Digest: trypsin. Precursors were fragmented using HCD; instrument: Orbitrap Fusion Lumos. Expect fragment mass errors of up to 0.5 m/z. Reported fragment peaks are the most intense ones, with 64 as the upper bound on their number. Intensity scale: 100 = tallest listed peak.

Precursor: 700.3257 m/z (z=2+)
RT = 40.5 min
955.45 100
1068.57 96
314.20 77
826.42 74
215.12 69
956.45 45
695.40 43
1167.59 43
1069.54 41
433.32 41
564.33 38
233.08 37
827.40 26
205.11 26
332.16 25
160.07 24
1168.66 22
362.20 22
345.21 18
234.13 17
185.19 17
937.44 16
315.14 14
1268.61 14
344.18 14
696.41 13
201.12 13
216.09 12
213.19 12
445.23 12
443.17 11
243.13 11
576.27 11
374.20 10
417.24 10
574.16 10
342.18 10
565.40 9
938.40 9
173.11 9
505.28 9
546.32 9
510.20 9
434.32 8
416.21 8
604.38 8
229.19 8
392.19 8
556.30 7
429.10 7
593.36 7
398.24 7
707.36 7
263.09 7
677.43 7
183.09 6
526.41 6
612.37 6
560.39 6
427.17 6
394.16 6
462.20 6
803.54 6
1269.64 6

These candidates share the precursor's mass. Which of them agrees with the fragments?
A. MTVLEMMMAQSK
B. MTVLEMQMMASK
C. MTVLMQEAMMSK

A, sequence MTVLEMMMAQSK.

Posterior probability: 99%
Fragment annotation: 205.11 = a2 | 215.12 = b2-H2O | 233.08 = b2 | 234.13 = y2 | 314.20 = b3-H2O | 332.16 = b3 | 344.18 = y3-H2O | 345.21 = y3-NH3 | 362.20 = y3 | 416.21 = y4-NH3 | 417.24 = a4 | 427.17 = b4-H2O | 433.32 = y4 | 434.32 = y4 iso1 | 445.23 = b4 | 546.32 = a5 or y5-H2O | 556.30 = b5-H2O | 564.33 = y5 | 565.40 = y5 iso1 | 695.40 = y6 | 696.41 = y6 iso1 | 826.42 = y7 | 827.40 = y7 iso1 | 937.44 = y8-H2O | 955.45 = y8 | 956.45 = y8 iso1 | 1068.57 = y9 | 1069.54 = y9 iso1 | 1167.59 = y10 | 1168.66 = y10 iso1 | 1268.61 = y11 | 1269.64 = y11 iso1